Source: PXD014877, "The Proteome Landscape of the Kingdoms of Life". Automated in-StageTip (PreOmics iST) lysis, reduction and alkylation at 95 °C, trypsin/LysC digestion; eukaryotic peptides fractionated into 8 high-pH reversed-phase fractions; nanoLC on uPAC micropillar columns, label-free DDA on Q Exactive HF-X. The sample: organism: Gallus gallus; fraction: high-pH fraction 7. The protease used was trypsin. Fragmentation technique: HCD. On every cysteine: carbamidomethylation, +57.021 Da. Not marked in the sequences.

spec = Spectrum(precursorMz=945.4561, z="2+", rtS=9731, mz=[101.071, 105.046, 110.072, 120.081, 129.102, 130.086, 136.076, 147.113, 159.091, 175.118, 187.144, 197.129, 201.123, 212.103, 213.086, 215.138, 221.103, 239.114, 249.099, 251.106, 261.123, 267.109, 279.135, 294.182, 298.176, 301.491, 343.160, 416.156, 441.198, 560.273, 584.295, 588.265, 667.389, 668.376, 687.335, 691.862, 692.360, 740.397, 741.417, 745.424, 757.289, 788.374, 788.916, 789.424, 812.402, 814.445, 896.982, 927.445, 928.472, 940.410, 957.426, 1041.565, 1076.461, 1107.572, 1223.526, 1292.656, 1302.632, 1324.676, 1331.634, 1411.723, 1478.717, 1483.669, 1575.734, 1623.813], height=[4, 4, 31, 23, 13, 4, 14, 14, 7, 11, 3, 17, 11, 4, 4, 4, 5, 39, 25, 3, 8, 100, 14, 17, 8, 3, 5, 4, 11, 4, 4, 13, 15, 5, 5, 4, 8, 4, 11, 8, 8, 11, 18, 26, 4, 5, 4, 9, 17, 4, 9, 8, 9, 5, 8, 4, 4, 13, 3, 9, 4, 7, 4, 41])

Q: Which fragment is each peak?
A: 147.11 = y1 +K | 294.18 = y2 +F | 667.39 = y5 +PYI | 814.45 = y6 +F | 1041.57 = y8 +LN | 1324.68 = y11 +PGE | 1411.72 = y12 +S | 1623.81 = y14 +PD | 812.40 = y14++ | 267.11 = b2 +HE | 1076.46 = b10 | 1223.53 = b11 +F | 1483.67 = b13 +PY | 129.10 = y1-H2O | 130.09 = y1-NH3 | 249.10 = b2-H2O | 239.11 = a2 | 213.09 = int PD | 261.12 = int PY | 110.07 = imm(H) | 120.08 = imm(F) | 136.08 = imm(Y)

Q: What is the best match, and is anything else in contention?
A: HEPDSPGELNFPYIFK - almost certain

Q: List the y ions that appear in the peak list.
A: y1, y2, y5, y6, y8, y11, y12 and y14.

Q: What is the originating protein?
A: Putative hydroxypyruvate isomerase (HYI, A0A8V0ZK35, Gallus gallus), residues 219 to 234.